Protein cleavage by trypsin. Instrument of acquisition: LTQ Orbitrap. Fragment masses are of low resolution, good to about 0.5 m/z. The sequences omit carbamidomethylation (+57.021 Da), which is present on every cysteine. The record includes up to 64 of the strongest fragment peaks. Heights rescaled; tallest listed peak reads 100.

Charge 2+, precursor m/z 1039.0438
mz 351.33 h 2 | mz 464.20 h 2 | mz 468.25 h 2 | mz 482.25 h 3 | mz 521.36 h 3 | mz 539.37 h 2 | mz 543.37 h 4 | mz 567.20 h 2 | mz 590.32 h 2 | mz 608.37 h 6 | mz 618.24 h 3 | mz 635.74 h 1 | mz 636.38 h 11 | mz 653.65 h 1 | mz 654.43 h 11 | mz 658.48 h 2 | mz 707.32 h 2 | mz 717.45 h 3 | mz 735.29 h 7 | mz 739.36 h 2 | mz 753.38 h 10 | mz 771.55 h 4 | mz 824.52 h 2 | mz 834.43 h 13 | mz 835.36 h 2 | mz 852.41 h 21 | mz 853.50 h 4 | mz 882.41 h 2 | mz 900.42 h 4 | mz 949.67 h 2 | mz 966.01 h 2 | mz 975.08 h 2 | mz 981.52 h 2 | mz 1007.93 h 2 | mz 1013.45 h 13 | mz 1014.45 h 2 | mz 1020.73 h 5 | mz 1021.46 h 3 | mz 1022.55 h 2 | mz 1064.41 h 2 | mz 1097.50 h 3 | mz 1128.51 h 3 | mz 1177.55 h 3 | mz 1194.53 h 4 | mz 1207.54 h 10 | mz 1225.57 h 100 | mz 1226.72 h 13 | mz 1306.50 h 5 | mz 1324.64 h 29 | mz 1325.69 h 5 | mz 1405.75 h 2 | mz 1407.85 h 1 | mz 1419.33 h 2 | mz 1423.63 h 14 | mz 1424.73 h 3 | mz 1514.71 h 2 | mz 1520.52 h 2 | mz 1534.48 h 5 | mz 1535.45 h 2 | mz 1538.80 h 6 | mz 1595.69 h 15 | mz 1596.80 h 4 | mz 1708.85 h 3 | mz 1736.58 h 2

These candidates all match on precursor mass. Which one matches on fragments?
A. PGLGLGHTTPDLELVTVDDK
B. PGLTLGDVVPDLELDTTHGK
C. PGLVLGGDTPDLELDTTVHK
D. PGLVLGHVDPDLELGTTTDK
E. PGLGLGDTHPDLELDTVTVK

B: PGLTLGDVVPDLELDTTHGK. The b and y ion matches total 2 for A, 25 for B, 2 for C, 3 for D and 2 for E.

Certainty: 99%
Ion assignments:
y11+	1225.57
y12+	1324.64
b9+	852.41
y15+	1595.69
y13+	1423.63
y9+	1013.45
b9-H2O+	834.43
y11+ M+1	1226.72
b7-H2O+	636.38
b7+	654.43
y11-H2O+	1207.54
b8+	753.38
b8-H2O+	735.29
y14+	1538.80
y12+ M+1	1325.69
y8+	900.42
y5+	543.37
y15+ M+1	1596.80
b9+ M+1	853.50
y7+	771.55
y10+	1128.51
b6-H2O+	521.36
b5+	482.25
y13+ M+1	1424.73
b12+	1177.55
b11+	1064.41
a9+	824.52
b5-H2O+	464.20
y9+ M+1	1014.45
b9-H2O+ M+1	835.36